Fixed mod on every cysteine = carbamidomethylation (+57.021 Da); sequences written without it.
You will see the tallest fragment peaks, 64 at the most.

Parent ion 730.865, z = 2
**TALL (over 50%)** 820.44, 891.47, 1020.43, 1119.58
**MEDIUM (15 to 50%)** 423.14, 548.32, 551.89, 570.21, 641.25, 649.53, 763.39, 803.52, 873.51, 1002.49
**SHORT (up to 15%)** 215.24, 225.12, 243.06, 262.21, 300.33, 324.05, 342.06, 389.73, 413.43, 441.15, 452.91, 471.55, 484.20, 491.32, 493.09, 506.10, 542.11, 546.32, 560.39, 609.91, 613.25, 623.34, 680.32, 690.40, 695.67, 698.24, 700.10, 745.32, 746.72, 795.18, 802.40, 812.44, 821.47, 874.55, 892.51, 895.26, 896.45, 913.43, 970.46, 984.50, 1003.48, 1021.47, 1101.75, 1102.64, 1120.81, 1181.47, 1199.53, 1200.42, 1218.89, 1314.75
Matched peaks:
y2	262.21
y4	491.32
y5	548.32
y6	649.53
y7	763.39
y8	820.44
y9	891.47
y10	1020.43
y11	1119.58
y11^2	560.39
y12^2	609.91
b2	243.06
b3	342.06
b4	441.15
b5	570.21
b6	641.25
b7	698.24
b8	812.44
b9	913.43
b10	970.46
b12	1199.53
y7-18	745.32
y8-18	802.40
y9-18	873.51
y10-18	1002.49
b2-18	225.12
b3-18	324.05
b4-18	423.14
b6-18	623.34
b7-18	680.32
b12-18	1181.47
a2	215.24
a4	413.43
a6	613.25
y8 13C	821.47
y9-18 13C	874.55
y9 13C	892.51
y10-18 13C	1003.48
y10 13C	1021.47
b12 13C	1200.42
Leading candidate: ELVVQ(+0.98)AGNTGTQDK
Assignment confidence: 99%
Also possible: none close
Calculated mass: 1459.7155 Da
Intensity explained: 82%
Protein: Flagellin (hag, P02968)
Location: 92-105
Order not fixed by the main ion series: E1-L2, T11-Q12, D13-K14

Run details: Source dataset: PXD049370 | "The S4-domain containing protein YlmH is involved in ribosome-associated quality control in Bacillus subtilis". Material from Bacillus subtilis subsp. subtilis str. 168 was analysed. Experimental condition: strain: 168; material: cells; medium: LB; extract: anti-FLAG affinity pull-down, in-gel tryptic digest. Digest: trypsin. Spectra from Q Exactive Plus. Fragment tolerance: 0.5 m/z.